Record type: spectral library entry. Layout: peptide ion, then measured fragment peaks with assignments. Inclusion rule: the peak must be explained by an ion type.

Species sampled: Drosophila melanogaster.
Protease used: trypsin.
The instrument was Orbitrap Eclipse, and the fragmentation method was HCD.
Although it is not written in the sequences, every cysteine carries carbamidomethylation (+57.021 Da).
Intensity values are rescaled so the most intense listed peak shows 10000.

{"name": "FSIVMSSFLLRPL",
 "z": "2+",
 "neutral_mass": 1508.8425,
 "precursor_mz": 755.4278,
 "mzs": [207.113,217.097,229.155,235.108,330.182,348.191,385.256,498.341,611.425,758.494,845.526,932.558,1063.600,1162.669,1281.704],
 "intensities": [1400,1081,3085,2287,5365,1639,2111,1939,1655,1668,3464,7419,10000,4963,1904],
 "ion": ["a2","b2-H2O","y2","b2","b3-H2O","b3","y3","y4","y5","y6","y7","y8","y9","y10","b11"]}
Certainty: 0.99

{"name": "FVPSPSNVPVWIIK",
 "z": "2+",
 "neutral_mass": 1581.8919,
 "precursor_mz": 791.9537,
 "mzs": [147.112,159.091,219.149,247.143,260.197,299.135,373.281,383.208,398.203,496.291,559.361,576.841,582.287,620.356,668.883,755.480,854.546,968.589,1055.622,1152.674,1239.705,1336.759],
 "intensities": [1351,938,4779,1126,1297,1005,934,995,2886,1523,921,7995,2040,985,3077,10000,1273,2221,2550,5782,1999,2876],
 "ion": ["y1","imm W","a2","b2","y2","internal PSN","y3","internal PVW","internal PSNV","internal PVWI","y4","y10²⁺","internal PSPSNV","y11²⁺","y12²⁺","y6","y7","y8","y9","y10","y11","y12"]}
Certainty: 0.99

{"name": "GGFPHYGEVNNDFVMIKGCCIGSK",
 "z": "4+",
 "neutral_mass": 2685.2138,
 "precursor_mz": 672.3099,
 "mzs": [219.149,231.116,235.119,242.186,247.144,291.167,344.119,362.171,377.145,455.218,496.230,511.760,577.281,584.247,626.814,631.301,659.292,700.348,757.862,781.333,814.884,817.363,845.357,863.392,871.904,909.428,916.433,944.427,1022.512,1058.468,1153.552,1252.623,1270.516],
 "intensities": [1517,977,3396,954,1312,2598,867,847,881,2015,832,1970,3623,1759,3857,849,1237,3025,1279,10000,1059,1108,6279,1439,863,7510,826,2399,3188,1060,4338,1050,891],
 "ion": ["internal FV-CO","internal VM","internal PH","internal IK","internal FV","y3","internal NND","internal DFV","internal NDF","y8²⁺","b5","y9²⁺","y10²⁺","internal PHYGE","y11²⁺","a6","b6","y12²⁺","y13²⁺","y7","y14²⁺","a8","b8","y15-NH3²⁺","y15²⁺","y8","a9","b9","y9","b10","y10","y11","b12-NH3"]}
Certainty: 0.99